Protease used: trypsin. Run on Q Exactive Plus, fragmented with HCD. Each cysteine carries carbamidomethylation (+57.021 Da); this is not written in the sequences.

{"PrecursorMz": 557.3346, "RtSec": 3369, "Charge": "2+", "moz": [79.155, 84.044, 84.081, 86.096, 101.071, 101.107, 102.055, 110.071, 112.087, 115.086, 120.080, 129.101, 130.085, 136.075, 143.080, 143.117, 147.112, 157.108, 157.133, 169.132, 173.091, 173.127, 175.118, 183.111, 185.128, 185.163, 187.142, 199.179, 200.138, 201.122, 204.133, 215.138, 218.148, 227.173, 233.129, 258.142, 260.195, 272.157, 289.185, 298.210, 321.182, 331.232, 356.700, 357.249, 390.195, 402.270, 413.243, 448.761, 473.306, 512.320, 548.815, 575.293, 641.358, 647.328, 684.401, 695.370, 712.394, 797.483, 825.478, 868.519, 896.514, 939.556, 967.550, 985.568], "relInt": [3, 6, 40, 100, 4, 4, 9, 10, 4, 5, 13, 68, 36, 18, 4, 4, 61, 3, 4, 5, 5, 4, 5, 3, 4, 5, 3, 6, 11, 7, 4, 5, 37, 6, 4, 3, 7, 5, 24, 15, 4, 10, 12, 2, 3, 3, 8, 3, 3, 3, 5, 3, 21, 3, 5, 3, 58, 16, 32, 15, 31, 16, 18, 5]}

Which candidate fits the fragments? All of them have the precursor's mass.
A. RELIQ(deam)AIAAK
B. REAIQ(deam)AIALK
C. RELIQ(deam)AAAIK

A. The b and y ions that match come to 15 for A, 4 for B and 11 for C.

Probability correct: 0.98
Fragment matches:
m/z 86.096: immonium L/I
m/z 129.101: y1-H2O
m/z 147.112: y1
m/z 712.394: b6
m/z 84.081: immonium K-NH3
m/z 218.148: y2
m/z 130.085: y1-NH3
m/z 825.478: b7
m/z 896.514: b8
m/z 289.185: y3
m/z 641.358: b5
m/z 967.550: b9
m/z 797.483: a7
m/z 939.556: a9
m/z 868.519: a8
m/z 356.700: b6^2
m/z 200.138: y2-H2O
m/z 102.055: immonium E
m/z 413.243: b7^2
m/z 201.122: y2-NH3
m/z 227.173: int LI
m/z 84.044: immonium E-H2O
m/z 199.179: int LI-CO
m/z 115.086: int AA-CO
m/z 548.815: precursor-NH3^2
m/z 272.157: y3-NH3
m/z 684.401: a6
m/z 157.133: int AI-CO
m/z 101.107: immonium K
m/z 321.182: b5^2
m/z 143.080: int AA
m/z 185.128: int AI
m/z 112.087: immonium R-NH3
m/z 473.306: y5
m/z 512.320: b4
m/z 695.370: b6-NH3
m/z 448.761: b8^2
m/z 402.270: y4